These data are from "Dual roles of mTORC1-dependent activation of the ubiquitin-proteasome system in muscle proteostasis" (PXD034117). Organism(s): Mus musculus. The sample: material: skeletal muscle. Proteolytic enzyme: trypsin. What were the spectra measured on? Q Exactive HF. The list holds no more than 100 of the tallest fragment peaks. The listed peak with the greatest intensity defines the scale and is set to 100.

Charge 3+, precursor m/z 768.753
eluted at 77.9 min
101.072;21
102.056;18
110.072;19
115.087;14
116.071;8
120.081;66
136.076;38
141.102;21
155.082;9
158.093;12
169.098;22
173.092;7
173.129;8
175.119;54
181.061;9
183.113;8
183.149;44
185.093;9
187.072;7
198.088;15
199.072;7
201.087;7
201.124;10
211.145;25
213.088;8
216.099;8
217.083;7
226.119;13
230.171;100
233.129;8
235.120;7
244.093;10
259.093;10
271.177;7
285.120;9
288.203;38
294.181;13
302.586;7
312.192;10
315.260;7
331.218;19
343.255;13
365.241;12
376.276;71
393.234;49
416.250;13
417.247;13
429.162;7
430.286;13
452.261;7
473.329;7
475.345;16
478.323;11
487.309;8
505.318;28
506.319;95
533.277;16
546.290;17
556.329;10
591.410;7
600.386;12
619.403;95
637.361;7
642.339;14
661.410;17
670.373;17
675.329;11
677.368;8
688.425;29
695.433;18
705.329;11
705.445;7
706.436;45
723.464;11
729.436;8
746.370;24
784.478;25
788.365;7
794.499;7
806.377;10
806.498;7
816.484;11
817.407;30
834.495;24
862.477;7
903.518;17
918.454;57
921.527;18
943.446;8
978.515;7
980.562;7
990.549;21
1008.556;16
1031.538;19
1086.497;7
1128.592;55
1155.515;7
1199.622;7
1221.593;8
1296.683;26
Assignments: 175.119 [y1 +R], 288.203 [y2 +L], 417.247 [y3 +E], 546.290 [y4 +E], 675.329 [y5 +E], 746.370 [y6 +A], 817.407 [y7 +A], 918.454 [y8 +T], 1031.538 [y9 +L], 1128.592 [y10 +P], 1199.622 [y11 +A], 1296.683 [y12 +P], 393.234 [b1 +[TMT6plex]-Y], 506.319 [b2 +L], 619.403 [b3 +L], 706.436 [b4 +S], 834.495 [b5 +Q], 921.527 [b6 +S], 1008.556 [b7 +S], 158.093 [y1-NH3], 271.177 [y2-NH3], 688.425 [b4-H2O], 816.484 [b5-H2O], 903.518 [b6-H2O], 990.549 [b7-H2O], 365.241 [a1], 478.323 [a2], 591.410 [a3], 806.498 [a5], 980.562 [a7], 141.102 [internal-PA-CO], 155.082 [internal-TA-H2O], 169.098 [internal-PA], 173.092 [internal-TA], 173.129 [internal-LS-CO], 183.113 [internal-LS-H2O], 183.149 [internal-PL-CO], 185.093 [internal-SP], 198.088 [internal-SQ-H2O], 201.087 [internal-AE], 201.124 [internal-LS], 211.145 [internal-PL], 216.099 [internal-SQ], 259.093 [internal-EE], 294.181 [internal-PLT-H2O], 312.192 [internal-PLT], 101.072 [imm. Q], 102.056 [imm. E], 136.076 [imm. Y], 230.171 [tag ion]
Call: [TMT6plex]-YLLSQSSPAPLTAAEEELR (99%)
Modified residues: a TMT 6/10/11-plex tag on the N-terminus
Molecular formula: C99[13C]4H167N24[15N]O34
Calculated mass: 2303.2212 Da
Share of listed intensity explained: 65%
Bonds covered: 18 of 18
Taxon: Mus musculus
Order not fixed by the main ion series: none